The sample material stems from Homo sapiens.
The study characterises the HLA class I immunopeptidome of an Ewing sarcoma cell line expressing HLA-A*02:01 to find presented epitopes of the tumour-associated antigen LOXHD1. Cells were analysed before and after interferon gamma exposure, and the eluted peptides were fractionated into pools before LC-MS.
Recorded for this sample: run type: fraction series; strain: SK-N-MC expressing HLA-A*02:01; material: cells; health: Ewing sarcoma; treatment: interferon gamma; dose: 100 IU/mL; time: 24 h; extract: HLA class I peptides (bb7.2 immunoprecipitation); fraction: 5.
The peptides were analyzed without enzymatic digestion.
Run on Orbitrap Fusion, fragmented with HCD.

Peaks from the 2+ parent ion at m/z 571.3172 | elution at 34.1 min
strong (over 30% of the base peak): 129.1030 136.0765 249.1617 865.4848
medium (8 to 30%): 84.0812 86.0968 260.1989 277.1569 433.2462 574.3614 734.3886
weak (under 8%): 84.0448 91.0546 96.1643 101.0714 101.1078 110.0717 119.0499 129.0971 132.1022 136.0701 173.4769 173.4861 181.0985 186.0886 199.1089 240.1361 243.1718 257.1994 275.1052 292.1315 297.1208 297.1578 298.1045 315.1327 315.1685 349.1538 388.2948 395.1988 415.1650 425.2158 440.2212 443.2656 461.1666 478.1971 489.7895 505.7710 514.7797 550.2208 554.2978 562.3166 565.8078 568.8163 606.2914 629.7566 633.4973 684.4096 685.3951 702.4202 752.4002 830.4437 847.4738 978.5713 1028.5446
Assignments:
mz,ion
84.04,imm. E-H2O
84.08,imm. K-NH3
86.10,imm. L/I
101.07,imm. Q
101.11,imm. K
132.10,y1
136.08,imm. Y
186.09,internal QG
243.17,y2-NH3
249.16,a2
257.20,internal KK
260.20,y2
277.16,b2
292.13,internal YQ
297.12,internal QGE-H2O
297.16,internal GEK-H2O
315.13,internal QGE
315.17,internal GEK
349.15,internal YQG
388.29,y3
433.25,y7^2+
440.22,b3
443.27,internal GEKK
478.20,internal YQGE
489.79,y8^2+
505.77,b8^2+
562.32,p-H2O^2+
574.36,y5
684.41,y6-H2O
685.40,y6-NH3
702.42,y6
847.47,y7-H2O
865.48,y7
978.57,y8
Proposed sequence: YLYQGEKKL
Chance of being right: 99%
Other contenders: n/a
Modified residues: none; Precursor error: +1.7 ppm; Matched intensity: 76%; Source protein: Constitutive coactivator of peroxisome proliferator-activated receptor gamma (FAM120B, Q96EK7); Location: 276-284; Precursor neutral mass: 1140.620 Da; Order not shown by the fragments: G5-E6